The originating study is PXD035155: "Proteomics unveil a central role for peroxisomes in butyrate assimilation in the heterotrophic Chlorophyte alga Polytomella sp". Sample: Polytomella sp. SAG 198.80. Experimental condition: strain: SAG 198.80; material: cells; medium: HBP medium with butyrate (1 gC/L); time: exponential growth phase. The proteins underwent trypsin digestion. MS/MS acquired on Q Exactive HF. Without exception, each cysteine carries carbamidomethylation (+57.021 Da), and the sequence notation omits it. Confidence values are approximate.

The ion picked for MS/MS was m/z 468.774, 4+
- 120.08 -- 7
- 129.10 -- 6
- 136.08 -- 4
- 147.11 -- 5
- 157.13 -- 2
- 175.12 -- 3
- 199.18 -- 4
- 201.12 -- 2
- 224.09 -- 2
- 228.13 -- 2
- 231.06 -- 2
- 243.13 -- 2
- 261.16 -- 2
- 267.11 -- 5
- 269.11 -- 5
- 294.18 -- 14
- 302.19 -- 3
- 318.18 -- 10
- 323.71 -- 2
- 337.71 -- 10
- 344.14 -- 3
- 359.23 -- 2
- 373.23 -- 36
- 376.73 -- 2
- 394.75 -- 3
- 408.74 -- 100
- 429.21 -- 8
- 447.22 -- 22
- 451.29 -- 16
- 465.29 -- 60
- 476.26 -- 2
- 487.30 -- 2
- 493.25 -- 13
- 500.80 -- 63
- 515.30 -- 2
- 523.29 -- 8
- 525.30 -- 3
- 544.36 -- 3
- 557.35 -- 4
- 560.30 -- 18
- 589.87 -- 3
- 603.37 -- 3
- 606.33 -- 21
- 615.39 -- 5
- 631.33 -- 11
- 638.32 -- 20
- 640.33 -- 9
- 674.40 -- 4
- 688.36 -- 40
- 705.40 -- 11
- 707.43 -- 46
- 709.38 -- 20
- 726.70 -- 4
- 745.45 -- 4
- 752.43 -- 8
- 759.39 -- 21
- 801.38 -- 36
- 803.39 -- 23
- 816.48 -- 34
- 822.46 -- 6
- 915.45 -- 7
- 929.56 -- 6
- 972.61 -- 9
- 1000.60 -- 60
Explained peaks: {"y1": 147.11, "y2": 261.16, "y3": 318.18, "y4": 447.22, "y5": 560.30, "y6": 631.33, "y7": 688.36, "y8": 759.39, "b5": 603.37, "b5 2+": 302.19, "b6 2+": 337.71, "b7 2+": 373.23, "b8": 816.48, "b8 2+": 408.74, "b9": 929.56, "b9 2+": 465.29, "b10": 1000.60, "b10 2+": 500.80, "b11 2+": 557.35, "y1-H2O": 129.10, "y4-H2O": 429.21, "a10": 972.61, "int(IE)": 243.13}
Suggested sequence: LVRPHAAALAIAGAIEGNK - 0.99
Elemental formula: C83H142N26O23 | Share of listed intensity explained: 61% | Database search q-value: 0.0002